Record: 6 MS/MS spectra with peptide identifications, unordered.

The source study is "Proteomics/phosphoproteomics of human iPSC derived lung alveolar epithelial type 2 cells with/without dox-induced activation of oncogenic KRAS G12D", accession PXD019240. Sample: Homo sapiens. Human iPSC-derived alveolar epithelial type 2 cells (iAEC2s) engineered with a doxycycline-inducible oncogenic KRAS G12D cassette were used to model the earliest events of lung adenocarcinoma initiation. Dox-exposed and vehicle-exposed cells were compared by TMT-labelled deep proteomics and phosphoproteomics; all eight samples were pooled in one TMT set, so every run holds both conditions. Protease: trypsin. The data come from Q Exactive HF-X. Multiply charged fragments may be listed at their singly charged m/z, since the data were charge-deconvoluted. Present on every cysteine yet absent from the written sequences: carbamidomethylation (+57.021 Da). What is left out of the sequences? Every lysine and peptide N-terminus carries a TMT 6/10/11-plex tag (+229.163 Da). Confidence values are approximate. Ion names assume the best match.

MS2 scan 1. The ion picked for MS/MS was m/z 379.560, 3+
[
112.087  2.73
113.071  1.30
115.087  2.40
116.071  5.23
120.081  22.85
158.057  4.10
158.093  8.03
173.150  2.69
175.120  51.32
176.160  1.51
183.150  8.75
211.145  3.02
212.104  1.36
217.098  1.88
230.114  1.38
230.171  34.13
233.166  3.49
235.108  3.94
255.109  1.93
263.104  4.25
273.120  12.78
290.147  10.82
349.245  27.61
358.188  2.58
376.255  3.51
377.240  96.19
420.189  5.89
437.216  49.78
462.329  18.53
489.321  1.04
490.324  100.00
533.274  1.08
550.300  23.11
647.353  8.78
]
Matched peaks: 175.120 [y1+], 290.147 [y2+], 437.216 [y3+], 550.300 [y4+], 647.353 [y5+], 377.240 [b1+], 490.324 [b2+], 158.093 [y1-NH3+], 273.120 [y2-NH3+], 420.189 [y3-NH3+], 533.274 [y4-NH3+], 349.245 [a1+], 462.329 [a2+], 183.150 [internal-LP-CO], 211.145 [internal-LP], 235.108 [internal-FD-CO], 263.104 [internal-FD], 112.087 [immonium R-NH3], 120.081 [immonium F], 230.171 [cleaved tag]
Matches:
1. FLPLFDR	0.99
Elemental formula: C53[13C]4H86N11[15N]O12
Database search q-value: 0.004
Protein match: 10 kDa heat shock protein, mitochondrial (HSPE1, P61604)

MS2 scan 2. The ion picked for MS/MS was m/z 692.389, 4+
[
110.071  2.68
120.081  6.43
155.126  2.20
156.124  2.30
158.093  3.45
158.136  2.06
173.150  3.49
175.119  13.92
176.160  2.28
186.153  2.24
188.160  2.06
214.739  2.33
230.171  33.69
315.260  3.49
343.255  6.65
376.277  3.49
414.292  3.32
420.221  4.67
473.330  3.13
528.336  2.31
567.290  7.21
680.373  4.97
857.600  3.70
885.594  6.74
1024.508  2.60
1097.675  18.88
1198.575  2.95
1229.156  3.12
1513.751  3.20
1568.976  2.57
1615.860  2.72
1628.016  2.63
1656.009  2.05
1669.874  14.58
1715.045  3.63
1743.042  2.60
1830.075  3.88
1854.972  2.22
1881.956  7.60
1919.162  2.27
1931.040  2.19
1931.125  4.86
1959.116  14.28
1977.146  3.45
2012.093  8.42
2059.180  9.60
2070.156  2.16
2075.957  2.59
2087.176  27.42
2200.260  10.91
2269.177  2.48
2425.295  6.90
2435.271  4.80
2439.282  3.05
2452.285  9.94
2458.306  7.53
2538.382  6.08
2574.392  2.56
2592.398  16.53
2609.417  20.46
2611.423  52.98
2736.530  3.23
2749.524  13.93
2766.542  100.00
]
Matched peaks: 175.119 [y1+], 420.221 [y4+], 567.290 [y5+], 680.373 [y6+], 1024.508 [y9+], 1198.575 [y11+], 1669.874 [y13+], 1881.956 [y15+], 343.255 [b1+], 414.292 [b2+], 528.336 [b3+], 885.594 [b4+], 1097.675 [b6+], 1568.976 [b8+], 1656.009 [b9+], 1743.042 [b10+], 1830.075 [b11+], 1959.116 [b12+], 2087.176 [b13+], 2200.260 [b14+], 158.093 [y1-NH3+], 2070.156 [b13-NH3+], 315.260 [a1+], 857.600 [a4+], 1628.016 [a9+], 1715.045 [a10+], 1931.125 [a12+], 2059.180 [a13+], 2766.542 [precursor+], 120.081 [immonium F], 230.171 [cleaved tag]
Matches:
1. LANKPDKNSSSEQLFSSAR	0.99
Elemental formula: C111[13C]12H203N30[15N]3O38
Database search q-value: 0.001
Protein match: Cell division cycle-associated 7-like protein (CDCA7L, Q96GN5)

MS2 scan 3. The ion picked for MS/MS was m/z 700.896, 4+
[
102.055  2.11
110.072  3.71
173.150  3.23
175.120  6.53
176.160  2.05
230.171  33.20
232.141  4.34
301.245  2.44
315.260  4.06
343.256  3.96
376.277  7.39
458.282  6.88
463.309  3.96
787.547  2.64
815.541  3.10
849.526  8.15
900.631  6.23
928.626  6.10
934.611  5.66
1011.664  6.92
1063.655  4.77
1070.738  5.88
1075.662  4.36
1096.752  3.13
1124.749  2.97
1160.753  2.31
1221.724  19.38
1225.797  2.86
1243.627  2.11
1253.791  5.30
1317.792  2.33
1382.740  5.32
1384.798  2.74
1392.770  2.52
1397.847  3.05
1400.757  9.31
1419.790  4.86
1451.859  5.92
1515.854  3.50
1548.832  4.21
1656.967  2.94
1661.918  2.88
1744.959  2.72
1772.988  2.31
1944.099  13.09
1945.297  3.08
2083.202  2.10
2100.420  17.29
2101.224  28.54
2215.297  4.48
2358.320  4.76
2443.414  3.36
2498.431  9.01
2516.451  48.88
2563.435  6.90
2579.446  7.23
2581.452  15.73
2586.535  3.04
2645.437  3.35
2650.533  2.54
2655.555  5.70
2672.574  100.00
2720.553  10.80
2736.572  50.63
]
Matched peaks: 376.277 [y1+], 463.309 [y2+], 934.611 [y4+], 1063.655 [y5+], 1221.724 [y7+], 343.256 [b1+], 458.282 [b2+], 815.541 [b3+], 928.626 [b4+], 1075.662 [b5+], 1317.792 [b7+], 1419.790 [y9-CH4SO+], 1548.832 [y10-CH4SO+], 1661.918 [y11-CH4SO+], 1011.664 [b5-CH4SO+], 1124.749 [b6-CH4SO+], 1253.791 [b7-CH4SO+], 1515.854 [b9-CH4SO+], 315.260 [a1+], 787.547 [a3+], 900.631 [a4+], 102.055 [immonium E], 230.171 [cleaved tag]
Matches:
1. IDKLM(+15.99)IEM(+15.99)DGTENKSK	0.90
Elemental formula: C109[13C]16H214N24[15N]4O38S2
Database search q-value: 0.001
Protein match: Alpha-enolase (ENO1, P06733)

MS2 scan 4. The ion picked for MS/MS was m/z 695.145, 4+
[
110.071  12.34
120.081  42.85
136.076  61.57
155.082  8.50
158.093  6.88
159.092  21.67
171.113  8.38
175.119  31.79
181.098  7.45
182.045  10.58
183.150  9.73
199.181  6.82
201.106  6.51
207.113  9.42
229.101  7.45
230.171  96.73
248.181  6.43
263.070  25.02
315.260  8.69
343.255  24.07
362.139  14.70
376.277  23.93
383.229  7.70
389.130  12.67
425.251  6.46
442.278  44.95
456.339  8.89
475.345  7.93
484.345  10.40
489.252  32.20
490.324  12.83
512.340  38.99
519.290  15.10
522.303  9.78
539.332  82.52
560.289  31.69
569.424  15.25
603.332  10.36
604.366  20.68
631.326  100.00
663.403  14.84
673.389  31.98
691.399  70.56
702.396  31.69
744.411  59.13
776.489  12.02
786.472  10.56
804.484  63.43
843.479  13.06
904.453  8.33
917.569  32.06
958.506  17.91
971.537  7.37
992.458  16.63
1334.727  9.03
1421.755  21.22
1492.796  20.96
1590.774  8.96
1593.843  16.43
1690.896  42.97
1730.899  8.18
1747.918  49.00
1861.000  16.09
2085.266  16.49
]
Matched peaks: 175.119 [y1+], 519.290 [y5+], 1334.727 [y10+], 1421.755 [y11+], 1492.796 [y12+], 1593.843 [y13+], 1690.896 [y14+], 1747.918 [y15+], 1861.000 [y16+], 343.255 [b1+], 490.324 [b2+], 604.366 [b3+], 691.399 [b4+], 804.484 [b5+], 917.569 [b6+], 158.093 [y1-NH3+], 1730.899 [y15-NH3+], 673.389 [b4-H2O+], 786.472 [b5-H2O+], 315.260 [a1+], 663.403 [a4+], 776.489 [a5+], 702.396 [internal-NKTE], 120.081 [immonium F], 230.171 [cleaved tag]
Matches:
1. LFNSLLLGPTASNNKTEGSSLR	0.99
Elemental formula: C116[13C]8H207N31[15N]2O38
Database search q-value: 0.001
Protein match: Lysine-specific demethylase 3B (KDM3B, Q7LBC6)

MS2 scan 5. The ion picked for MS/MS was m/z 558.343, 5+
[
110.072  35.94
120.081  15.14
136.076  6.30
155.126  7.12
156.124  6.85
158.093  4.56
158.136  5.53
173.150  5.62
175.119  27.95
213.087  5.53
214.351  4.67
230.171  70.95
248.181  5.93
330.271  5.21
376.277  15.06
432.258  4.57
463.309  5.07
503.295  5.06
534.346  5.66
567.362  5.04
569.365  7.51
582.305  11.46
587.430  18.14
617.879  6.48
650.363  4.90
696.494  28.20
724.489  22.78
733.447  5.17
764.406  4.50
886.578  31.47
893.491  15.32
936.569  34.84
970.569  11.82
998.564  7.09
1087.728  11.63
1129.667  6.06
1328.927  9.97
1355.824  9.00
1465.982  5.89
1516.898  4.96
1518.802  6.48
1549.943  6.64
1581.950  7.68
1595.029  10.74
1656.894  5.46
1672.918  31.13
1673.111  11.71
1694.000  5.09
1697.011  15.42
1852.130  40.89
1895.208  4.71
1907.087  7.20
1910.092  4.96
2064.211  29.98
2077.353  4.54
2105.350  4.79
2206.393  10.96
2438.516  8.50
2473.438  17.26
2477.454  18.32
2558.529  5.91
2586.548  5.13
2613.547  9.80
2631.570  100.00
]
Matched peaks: 175.119 [y1+], 582.305 [y4+], 893.491 [y7+], 1852.130 [y11+], 2064.211 [y13+], 587.430 [b1+], 724.489 [b2+], 936.569 [b4+], 1895.208 [b8+], 2105.350 [b10+], 2206.393 [b11+], 158.093 [y1-NH3+], 696.494 [a2+], 2077.353 [a10+], 110.072 [immonium H], 120.081 [immonium F], 136.076 [immonium Y], 230.171 [cleaved tag]
Matches:
1. KHPDFPKKPLTPYFR	0.99
Elemental formula: C123[13C]16H215N27[15N]4O28
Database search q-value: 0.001
Protein match: Nucleolar transcription factor 1 (UBTF, P17480)

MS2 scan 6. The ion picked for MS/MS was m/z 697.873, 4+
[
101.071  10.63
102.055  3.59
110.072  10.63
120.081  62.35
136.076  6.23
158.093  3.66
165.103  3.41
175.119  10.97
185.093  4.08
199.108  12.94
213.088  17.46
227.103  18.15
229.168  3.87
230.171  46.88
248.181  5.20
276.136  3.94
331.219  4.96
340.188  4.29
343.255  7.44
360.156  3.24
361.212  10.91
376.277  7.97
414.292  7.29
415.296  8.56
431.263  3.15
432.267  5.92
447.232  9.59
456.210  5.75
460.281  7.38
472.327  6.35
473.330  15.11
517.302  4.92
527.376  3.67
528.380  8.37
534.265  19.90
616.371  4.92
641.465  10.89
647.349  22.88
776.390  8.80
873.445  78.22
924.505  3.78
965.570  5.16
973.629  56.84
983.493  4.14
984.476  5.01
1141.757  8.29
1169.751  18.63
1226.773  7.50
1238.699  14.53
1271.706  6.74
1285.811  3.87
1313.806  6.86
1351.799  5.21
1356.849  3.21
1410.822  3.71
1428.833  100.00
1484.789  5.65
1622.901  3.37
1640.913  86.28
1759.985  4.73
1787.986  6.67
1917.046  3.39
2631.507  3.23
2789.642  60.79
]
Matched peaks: 175.119 [y1+], 447.232 [y5+], 534.265 [y6+], 647.349 [y7+], 776.390 [y8+], 873.445 [y9+], 361.212 [b1+], 460.281 [b2+], 517.302 [b3+], 616.371 [b4+], 973.629 [b5+], 1169.751 [b7+], 1226.773 [b8+], 1313.806 [b9+], 1428.833 [b10+], 1640.913 [b12+], 1787.986 [b13+], 158.093 [y1-NH3+], 983.493 [y10-H2O+], 984.476 [y10-NH3+], 1410.822 [b10-H2O+], 1622.901 [b12-H2O+], 1141.757 [a7+], 1285.811 [a9+], 1759.985 [a13+], 185.093 [internal-DP-CO], 199.108 [internal-PE-CO], 213.088 [internal-DP], 227.103 [internal-PE], 276.136 [internal-FQ], 340.188 [internal-PEL], 360.156 [internal-PDF], 456.210 [internal-PVGSD], 101.071 [immonium Q], 102.055 [immonium E], 120.081 [immonium F], 230.171 [cleaved tag]
Matches:
1. MVGVKPVGSDPDFQPELSGAGSR	0.99
Elemental formula: C116[13C]8H200N30[15N]2O38S
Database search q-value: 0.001
Protein match: Thioredoxin-like protein 1 (TXNL1, O43396)